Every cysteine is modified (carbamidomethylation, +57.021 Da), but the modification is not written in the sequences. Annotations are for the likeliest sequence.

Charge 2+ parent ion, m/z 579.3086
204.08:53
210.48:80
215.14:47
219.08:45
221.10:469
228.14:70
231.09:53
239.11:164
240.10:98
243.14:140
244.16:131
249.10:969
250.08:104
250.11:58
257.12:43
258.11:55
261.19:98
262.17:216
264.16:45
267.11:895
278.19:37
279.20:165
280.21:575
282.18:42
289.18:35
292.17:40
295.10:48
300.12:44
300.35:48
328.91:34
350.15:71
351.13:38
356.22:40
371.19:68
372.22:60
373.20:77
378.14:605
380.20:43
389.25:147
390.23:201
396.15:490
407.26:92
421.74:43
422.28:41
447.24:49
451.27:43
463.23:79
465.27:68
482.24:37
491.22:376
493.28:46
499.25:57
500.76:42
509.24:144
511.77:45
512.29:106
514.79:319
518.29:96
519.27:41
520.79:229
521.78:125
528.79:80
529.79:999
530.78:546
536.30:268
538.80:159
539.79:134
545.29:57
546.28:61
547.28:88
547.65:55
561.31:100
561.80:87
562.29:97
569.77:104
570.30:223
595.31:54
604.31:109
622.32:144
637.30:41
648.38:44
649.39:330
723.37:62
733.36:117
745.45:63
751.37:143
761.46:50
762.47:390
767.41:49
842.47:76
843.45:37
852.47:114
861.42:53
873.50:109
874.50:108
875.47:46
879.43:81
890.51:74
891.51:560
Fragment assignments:
m/z 249.10: b2-18
m/z 267.11: b2
m/z 378.14: b3-18
m/z 891.51: y7
m/z 396.15: b3
m/z 762.47: y6
m/z 491.22: b4-18
m/z 649.39: y5
m/z 514.79: y8^2
m/z 536.30: y4
m/z 570.30: p-18^2
m/z 262.17: y2-17
m/z 390.23: y3-17
m/z 279.20: y2
m/z 239.11: a2
m/z 389.25: y3-18
m/z 622.32: b5
m/z 509.24: b4
m/z 751.37: b6
m/z 243.14: int(EL)
m/z 733.36: b6-18
m/z 873.50: y7-18
m/z 604.31: b5-18
m/z 874.50: y7-17
m/z 261.19: y2-18
m/z 240.10: int(EQ-18)
m/z 518.29: y4-18
m/z 407.26: y3
m/z 879.43: b7
m/z 371.19: int(LEQ)
m/z 745.45: y6-17
m/z 723.37: a6
m/z 499.25: int(LEQQ)
m/z 258.11: int(EQ)
m/z 861.42: b7-18
m/z 215.14: int(EL-28)
m/z 493.28: int(HELL)
m/z 257.12: int(QQ)
m/z 519.27: y4-17
m/z 356.22: int(ELL)
Putative IDs:
  EHELLEQQK(+4.03) (99%)
Elemental formula: C49H76[2H]4N14O18
Error: +0.0 ppm
Share of listed intensity explained: 57%
Cleavages seen: 7 of 8
Protein match: Splicing factor 3B subunit 2 (SF3B2, Q13435)
Neutral mass: 1156.603 Da
Order not fixed by the main ion series: Q8-K9

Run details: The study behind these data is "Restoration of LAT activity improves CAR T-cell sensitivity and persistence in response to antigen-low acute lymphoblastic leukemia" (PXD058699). Species sampled: Homo sapiens. The sample: strain: Jurkat (CD22BBz CAR clone) co-incubated with NALM6; material: cells; time: 15 min co-incubation; extract: phosphopeptides (TiO2 and Fe-NTA enrichment); fraction: high pH fraction 11. Digestion enzyme: trypsin. Measured on Q Exactive HF-X (HCD).